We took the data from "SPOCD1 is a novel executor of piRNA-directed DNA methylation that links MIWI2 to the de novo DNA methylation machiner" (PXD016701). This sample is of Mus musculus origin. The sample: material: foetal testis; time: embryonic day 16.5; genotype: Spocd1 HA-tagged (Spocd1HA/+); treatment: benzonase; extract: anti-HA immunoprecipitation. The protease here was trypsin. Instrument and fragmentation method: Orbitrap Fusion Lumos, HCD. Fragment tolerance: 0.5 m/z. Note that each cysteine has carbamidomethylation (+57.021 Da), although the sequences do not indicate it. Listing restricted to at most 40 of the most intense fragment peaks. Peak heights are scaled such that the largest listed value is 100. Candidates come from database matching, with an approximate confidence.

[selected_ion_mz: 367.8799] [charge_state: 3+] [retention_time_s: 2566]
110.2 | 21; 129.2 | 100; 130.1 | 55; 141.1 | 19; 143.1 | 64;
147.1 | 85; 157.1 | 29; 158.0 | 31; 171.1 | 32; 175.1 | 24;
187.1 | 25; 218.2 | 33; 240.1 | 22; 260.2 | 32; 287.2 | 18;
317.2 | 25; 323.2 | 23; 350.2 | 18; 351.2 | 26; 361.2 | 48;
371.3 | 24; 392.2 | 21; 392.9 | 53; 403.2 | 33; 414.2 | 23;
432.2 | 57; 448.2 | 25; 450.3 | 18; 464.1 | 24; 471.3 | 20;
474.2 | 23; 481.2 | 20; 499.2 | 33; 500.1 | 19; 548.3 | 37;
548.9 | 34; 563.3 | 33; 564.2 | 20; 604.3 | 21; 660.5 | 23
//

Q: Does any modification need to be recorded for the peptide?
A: The answer is no.

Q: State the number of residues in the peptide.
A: Peptide length = 10 residues.

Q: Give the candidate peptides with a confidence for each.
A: NAQKDIATLK, very strong

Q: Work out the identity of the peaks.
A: 129.2 is y1-H2O, 147.1 is y1, 158.0 is a2, 260.2 is y2, 361.2 is y3, 371.3 is b7 2+, 414.2 is y4-H2O or a4, 432.2 is y4, 660.5 is y6